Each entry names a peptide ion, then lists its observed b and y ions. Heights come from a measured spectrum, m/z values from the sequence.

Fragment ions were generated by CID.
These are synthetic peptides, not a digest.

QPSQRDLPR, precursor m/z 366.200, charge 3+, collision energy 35
136.589 4 y2^2
175.119 3 y1
193.132 1 y3^2
226.119 1 b2
250.645 1 y4^2
272.172 100 y2
299.159 1 b5^2
313.151 3 b3
328.696 64 y5^2
385.256 17 y3
392.725 26 y6^2
436.241 36 y7^2
441.209 1 b4
461.741 1 b8^2
500.283 22 y4

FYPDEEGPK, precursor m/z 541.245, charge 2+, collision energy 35
244.166 1 y2
280.140 1 y5^2
301.187 1 y3
311.139 27 b2
337.653 1 y6^2
386.180 29 y7^2
408.192 1 b3
430.230 1 y4
467.711 1 y8^2
523.219 1 b4
559.272 1 y5
652.261 1 b5
674.299 1 y6
771.352 100 y7
781.304 1 b6
838.325 1 b7
934.415 1 y8
935.378 1 b8

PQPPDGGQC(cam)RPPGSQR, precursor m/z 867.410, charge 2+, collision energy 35
303.178 1 y2
323.171 1 b3
420.224 1 b4
447.231 1 y4
535.251 6 b5
543.267 1 y9^2
544.284 1 y5
571.778 1 y10^2
600.289 100 y11^2
641.337 24 y6
649.294 4 b7
657.802 9 y12^2
672.809 1 b13^2
706.328 1 y13^2
716.325 1 b14^2
754.855 29 y14^2
777.353 1 b8
780.355 2 b15^2
797.438 1 y7
818.884 2 y15^2
937.383 1 b9
957.468 1 y8
1085.527 1 y9
1093.484 8 b10
1142.548 1 y10
1190.537 1 b11
1199.570 17 y11
1314.597 1 y12
1344.611 1 b13
1411.650 1 y13
1431.643 1 b14
1508.702 1 y14
1559.702 3 b15